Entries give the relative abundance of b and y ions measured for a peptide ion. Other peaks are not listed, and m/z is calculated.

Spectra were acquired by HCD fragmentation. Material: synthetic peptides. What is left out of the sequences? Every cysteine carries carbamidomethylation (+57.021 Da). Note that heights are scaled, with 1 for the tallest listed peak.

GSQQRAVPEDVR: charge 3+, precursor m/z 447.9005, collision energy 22
145.0608	0.026 b2
175.1190	0.008 y1
273.1194	0.004 b3
274.1874	0.164 y2
279.1432	0.021 b5++
308.1585	0.647 y5++
314.6617	0.136 b6++
357.6927	0.010 y6++
364.1959	0.240 b7++
389.2143	0.031 y3
401.1779	0.003 b4
412.7223	0.021 b8++
471.2618	0.019 y8++
477.2436	0.003 b9++
518.2569	0.040 y4
534.7571	0.001 b10++
535.2911	0.082 y9++
557.2791	0.041 b5
599.3204	0.127 y10++
615.3097	1.000 y5
628.3162	0.150 b6
714.3781	0.014 y6
727.3846	0.225 b7
785.4152	0.005 y7

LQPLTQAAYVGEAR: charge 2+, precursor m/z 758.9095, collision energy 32
175.1190	0.064 y1
242.1499	0.370 b2
246.1561	0.094 y2
339.2027	0.030 b3
375.1987	0.018 y3
432.2201	0.180 y4
452.2867	0.015 b4
482.7460	0.008 y9++
531.2885	0.137 y5
533.2698	0.034 y10++
553.3344	0.018 b5
638.3383	0.377 y12++
694.3519	0.239 y6
765.3890	0.375 y7
836.4261	0.413 y8
964.4847	0.264 y9
1065.5323	0.565 y10
1178.6165	0.114 y11
1275.6692	1.000 y12

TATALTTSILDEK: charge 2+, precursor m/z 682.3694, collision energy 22
147.1128	0.037 y1
173.0921	0.286 b2
274.1397	0.164 b3
276.1554	0.086 y2
345.1768	0.195 b4
391.1823	0.193 y3
458.2609	0.300 b5
504.2664	0.113 y4
510.2846	0.027 y9++
545.8032	0.005 y10++
559.3086	0.111 b6
596.3270	0.386 y11++
617.3505	0.077 y5
631.8455	0.019 y12++
660.3563	0.038 b7
704.3825	0.220 y6
747.3883	0.021 b8
805.4302	0.382 y7
860.4724	0.024 b9
906.4778	1.000 y8
973.5565	0.052 b10
1019.5619	0.496 y9
1088.5834	0.031 b11
1090.5990	0.245 y10
1191.6467	0.293 y11
1217.6260	0.012 b12
1262.6838	0.004 y12

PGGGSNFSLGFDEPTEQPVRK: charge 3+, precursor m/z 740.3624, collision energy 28
147.1128	0.139 y1
155.0815	0.151 b2
212.1030	0.074 b3
250.1712	0.035 y4++
269.1244	0.047 b4
303.2139	0.122 y2
314.2005	0.025 y5++
356.1565	0.077 b5
429.2456	0.042 y7++
470.1994	0.128 b6
477.7720	1.000 y8++
499.3351	0.519 y4
542.2933	0.228 y9++
599.8068	0.065 y10++
617.2678	0.169 b7
627.3937	0.207 y5
673.3409	0.065 y11++
701.8517	0.191 y12++
704.2998	0.135 b8
756.4363	0.175 y6
758.3937	0.107 y13++
801.9097	0.128 y14++
817.3839	0.169 b9
857.4839	0.148 y7
874.4053	0.139 b10
875.4440	0.138 y15++
932.4654	0.059 y16++
954.5367	0.576 y8
975.9814	0.043 y17++
1004.4922	0.065 y18++
1021.4738	0.084 b11
1033.0029	0.094 y19++
1061.5137	0.358 y20++
1083.5793	0.093 y9
1136.5007	0.243 b12
1198.6062	0.123 y10
1265.5433	0.187 b13
1402.6962	0.087 y12

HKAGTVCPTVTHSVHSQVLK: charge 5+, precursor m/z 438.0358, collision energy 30
147.1128	0.661 y1
244.1656	0.050 y4++
260.1969	0.367 y2
266.1612	0.368 b2
297.6715	0.144 b6++
318.1605	0.170 b9+++
345.5296	0.088 y9+++
356.2110	0.243 y6++
359.2653	0.153 y3
377.6869	0.274 b7++
379.2121	0.082 y10+++
394.2197	0.067 b4
426.2133	0.116 b8++
449.2613	0.227 y8++
476.7371	0.207 b9++
478.2684	1.000 y13+++
487.3239	0.084 y4
495.2674	0.220 b5
517.7907	0.528 y9++
526.2713	0.271 b10++
531.6119	0.200 y14+++
538.2719	0.182 b15+++
568.3146	0.673 y10++
574.3559	0.360 y5
594.3358	0.246 b6
617.8488	0.325 y11++
668.3726	0.523 y12++
711.4148	0.354 y6
716.8990	0.182 y13++
754.3665	0.151 b7
810.4832	0.144 y7
897.5153	0.338 y8
1034.5741	0.049 y9

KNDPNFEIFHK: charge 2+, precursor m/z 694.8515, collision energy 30
147.1128	0.459 y1
358.1721	0.578 b3
431.2401	0.187 y3
516.2691	0.116 y8++
621.7988	0.130 b10++
630.8040	0.197 y10++
1031.5309	1.000 y8
1105.5312	0.455 b9
1146.5579	0.143 y9
1260.6007	0.196 y10

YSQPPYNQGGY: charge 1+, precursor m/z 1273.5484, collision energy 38
182.0812	0.066 y1
239.1026	0.054 y2
251.1026	0.038 b2
296.1241	0.057 y3
379.1612	0.037 b3
424.1827	0.076 y4
538.2256	0.113 y5
573.2667	0.027 b5
798.3417	0.228 y7
850.3730	0.071 b7
895.3945	1.000 y8

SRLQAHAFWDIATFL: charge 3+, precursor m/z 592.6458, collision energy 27
132.1019	0.233 y1
279.1703	0.443 y2
347.1932	0.032 b6++
380.2180	0.040 y3
382.7117	0.018 b7++
456.2459	0.050 b8++
485.2831	0.018 b4
549.2856	0.065 b9++
556.3202	0.033 b5
564.3392	0.049 y5
606.7991	1.000 b10++
663.3411	0.632 b11++
693.3791	0.061 b6
698.8597	0.652 b12++
749.3835	0.340 b13++
764.4162	0.051 b7
822.9177	0.034 b14++
911.4846	0.053 b8
1212.5908	0.015 b10

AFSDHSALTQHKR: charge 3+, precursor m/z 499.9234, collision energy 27
175.1190	0.064 y1
219.1128	0.158 b2
220.6400	0.016 y3++
303.2139	0.039 y2
306.1448	0.015 b3
335.1932	0.049 y5++
391.7352	0.017 y6++
440.2728	0.089 y3
470.7698	0.089 y8++
539.2993	0.197 y9++
558.2307	0.016 b5
568.3314	0.054 y4
596.8127	0.104 y10++
640.3287	1.000 y11++
662.3256	0.041 b12++
669.3791	0.069 y5
713.8629	0.159 y12++
716.2998	0.025 b7
782.4631	0.028 y6
829.3839	0.034 b8
853.5002	0.027 y7
940.5323	0.039 y8
1058.4901	0.013 b10

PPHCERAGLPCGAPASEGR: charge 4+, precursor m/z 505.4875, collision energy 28
175.1190	0.013 y1
195.1128	0.005 b2
232.1404	0.044 y2
308.6561	0.557 y6++
340.1678	0.007 b9+++
344.1747	0.006 y7++
361.1830	0.013 y3
372.5187	0.004 b10+++
444.8694	0.006 b12+++
448.2150	0.185 y4
453.2060	0.003 b8++
501.2271	0.016 y10++
509.7480	0.357 b9++
519.2521	0.191 y5
558.2744	0.014 b10++
616.3049	1.000 y6
621.7984	0.032 y13++
638.2897	0.053 b11++
666.8004	0.965 b12++
687.3420	0.006 y7
702.3190	0.419 b13++
744.3635	0.035 y8
786.3640	0.005 b15++
1001.4469	0.012 y10
1018.4887	0.025 b9

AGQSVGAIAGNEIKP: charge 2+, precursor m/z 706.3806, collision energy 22
116.0706	0.149 y1
129.0659	0.028 b2
244.1656	0.521 y2
257.1244	0.195 b3
344.1565	0.149 b4
357.2496	0.072 y3
443.2249	0.329 b5
486.2922	0.056 y4
500.2463	0.059 b6
571.2834	0.159 b7
600.3351	0.049 y5
642.3513	0.083 y13++
648.8489	0.201 b14++
657.3566	0.332 y6
670.8621	0.023 y14++
684.3675	0.278 b8
728.3937	0.444 y7
755.4046	0.185 b9
812.4261	0.028 b10
841.4778	0.230 y8
912.5149	0.136 y9
926.4690	0.029 b11
969.5364	1.000 y10
1055.5116	0.105 b12
1068.6047	0.130 y11
1155.6368	0.162 y12
1168.5957	0.496 b13
1296.6907	0.066 b14

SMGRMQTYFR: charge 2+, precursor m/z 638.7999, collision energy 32
175.1190	1.000 y1
219.0798	0.250 b2
276.1013	0.054 b3
322.1874	0.136 y2
396.6782	0.034 b7++
432.2024	0.162 b4
478.2099	0.048 b8++
485.2507	0.146 y3
501.2529	0.047 y7++
529.7637	0.105 y8++
563.2429	0.054 b5
586.2984	0.250 y4
595.2839	0.057 y9++
691.3015	0.150 b6
714.3569	0.264 y5
792.3491	0.245 b7
845.3975	0.564 y6
955.4124	0.441 b8
1102.4808	0.354 b9

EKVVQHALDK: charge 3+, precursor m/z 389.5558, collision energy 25
147.1128	0.392 y1
262.1397	0.159 y2
292.1635	0.214 y5++
356.1928	0.154 y6++
357.2133	0.095 b3
361.2032	0.091 b6++
375.2238	0.232 y3
405.7271	0.566 y7++
446.2609	0.453 y4
455.2613	1.000 y8++
510.7773	0.283 b9++
519.3087	0.078 y9++
583.3198	0.403 y5
584.3402	0.094 b5
711.3784	0.186 y6